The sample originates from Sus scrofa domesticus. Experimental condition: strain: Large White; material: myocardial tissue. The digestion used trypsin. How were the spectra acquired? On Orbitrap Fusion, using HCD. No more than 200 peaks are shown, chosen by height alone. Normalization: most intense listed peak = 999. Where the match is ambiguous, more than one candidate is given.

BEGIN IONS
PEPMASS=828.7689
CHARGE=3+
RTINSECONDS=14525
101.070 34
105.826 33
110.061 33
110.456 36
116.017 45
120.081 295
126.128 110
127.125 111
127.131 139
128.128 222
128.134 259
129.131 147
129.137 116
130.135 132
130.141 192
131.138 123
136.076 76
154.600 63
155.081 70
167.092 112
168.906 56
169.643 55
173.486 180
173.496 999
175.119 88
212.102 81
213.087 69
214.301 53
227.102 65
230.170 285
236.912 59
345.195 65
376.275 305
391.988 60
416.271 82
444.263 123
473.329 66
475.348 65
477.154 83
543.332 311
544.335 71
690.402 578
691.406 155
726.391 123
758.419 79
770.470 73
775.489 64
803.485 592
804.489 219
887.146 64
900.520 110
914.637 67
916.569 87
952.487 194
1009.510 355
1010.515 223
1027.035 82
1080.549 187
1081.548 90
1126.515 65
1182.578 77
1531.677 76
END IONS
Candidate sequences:
#1 (tmt)-DVVFLIDGSQTAGPEFQYIR [99%]
Modifications: a TMT 6/10/11-plex tag on the N-terminus; Chemical formula: C111[13C]4H175N26[15N]O34; Theoretical neutral mass: 2483.2899 Da; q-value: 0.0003; Observed mass: 2483.285 Da
Ion assignments: Imm-Q at 101.070; Imm-F at 120.081; tag reporter at 126.128; tag reporter at 127.125; tag reporter at 127.131; tag reporter at 128.128; tag reporter at 128.134; tag reporter at 129.131; tag reporter at 129.137; tag reporter at 130.135; tag reporter at 130.141; tag reporter at 131.138; Imm-Y at 136.076; int. GP at 155.081; y1 at 175.119; int. PE at 227.102; whole tag at 230.170; b1 at 345.195; a2 at 416.271; b2 at 444.263; b3 at 543.332; b3 M+1 at 544.335; b4 at 690.402; b4 M+1 at 691.406; y5 at 726.391; a5 at 775.489; b5 at 803.485; b5 M+1 at 804.489; b6 at 916.569; y7 at 952.487; y8 at 1009.510; y8 M+1 at 1010.515; y9 at 1080.549; y9 M+1 at 1081.548